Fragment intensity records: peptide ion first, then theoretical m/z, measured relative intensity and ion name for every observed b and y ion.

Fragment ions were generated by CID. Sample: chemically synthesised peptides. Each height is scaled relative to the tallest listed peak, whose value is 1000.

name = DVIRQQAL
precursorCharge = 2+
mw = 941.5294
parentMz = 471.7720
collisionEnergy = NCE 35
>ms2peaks
(203.139,90) "y2",
(215.103,150) "b2",
(242.648,30) "b4^2",
(328.187,60) "b3",
(331.198,20) "y3",
(364.724,240) "y6^2",
(370.706,80) "b6^2",
(406.225,1000) "b7^2",
(414.259,280) "y7^2",
(459.256,40) "y4",
(484.288,70) "b4",
(612.346,40) "b5",
(615.357,140) "y5",
(728.441,240) "y6",
(740.405,190) "b6",
(811.442,180) "b7"
$$$$

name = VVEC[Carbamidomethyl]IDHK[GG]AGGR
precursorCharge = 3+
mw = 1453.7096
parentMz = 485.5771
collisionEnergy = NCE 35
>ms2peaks
(199.144,70) "b2",
(289.162,20) "y3",
(360.199,20) "y4",
(370.202,40) "y6^2",
(427.715,40) "y7^2",
(564.272,130) "y9^2",
(583.785,10) "b9^2",
(602.337,20) "y5",
(628.794,1000) "y10^2",
(678.328,150) "y11^2"
$$$$

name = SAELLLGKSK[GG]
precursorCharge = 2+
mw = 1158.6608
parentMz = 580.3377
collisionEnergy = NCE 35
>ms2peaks
(261.156,70) "y1",
(288.119,80) "b3",
(348.188,160) "y2",
(401.203,140) "b4",
(476.283,130) "y3",
(501.303,50) "y8^2",
(514.287,380) "b5",
(533.304,1000) "y4",
(627.371,430) "b6",
(646.388,600) "y5",
(684.393,140) "b7",
(759.472,220) "y6",
(812.488,50) "b8",
(872.556,70) "y7",
(899.520,90) "b9"
$$$$

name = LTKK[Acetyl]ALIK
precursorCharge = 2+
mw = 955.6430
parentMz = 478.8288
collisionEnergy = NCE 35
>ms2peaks
(147.113,80) "y1",
(215.139,120) "b2",
(260.197,130) "y2",
(343.234,30) "b3",
(349.234,20) "b6^2",
(371.763,1000) "y6^2",
(373.281,80) "y3",
(405.776,20) "b7^2",
(422.287,670) "y7^2",
(444.318,160) "y4",
(513.340,90) "b4",
(584.377,70) "b5",
(614.424,550) "y5",
(697.461,220) "b6",
(742.519,570) "y6",
(810.545,480) "b7",
(843.566,100) "y7"
$$$$

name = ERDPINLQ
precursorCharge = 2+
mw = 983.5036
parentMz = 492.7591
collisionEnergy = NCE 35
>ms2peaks
(147.076,259) "y1",
(249.619,11) "b4^2",
(260.160,461) "y2",
(286.151,67) "b2",
(363.182,34) "b6^2",
(374.203,315) "y3",
(401.178,90) "b3",
(419.725,360) "b7^2",
(428.238,79) "y7^2",
(584.340,101) "y5",
(611.315,337) "b5",
(699.367,90) "y6",
(725.358,584) "b6",
(838.442,1000) "b7",
(855.468,45) "y7"
$$$$

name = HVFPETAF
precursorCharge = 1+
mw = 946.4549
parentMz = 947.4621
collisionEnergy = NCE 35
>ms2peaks
(338.171,20) "y3",
(384.203,150) "b3",
(564.266,440) "y5",
(610.298,60) "b5",
(711.346,1000) "b6",
(782.383,600) "b7",
(810.403,20) "y7"
$$$$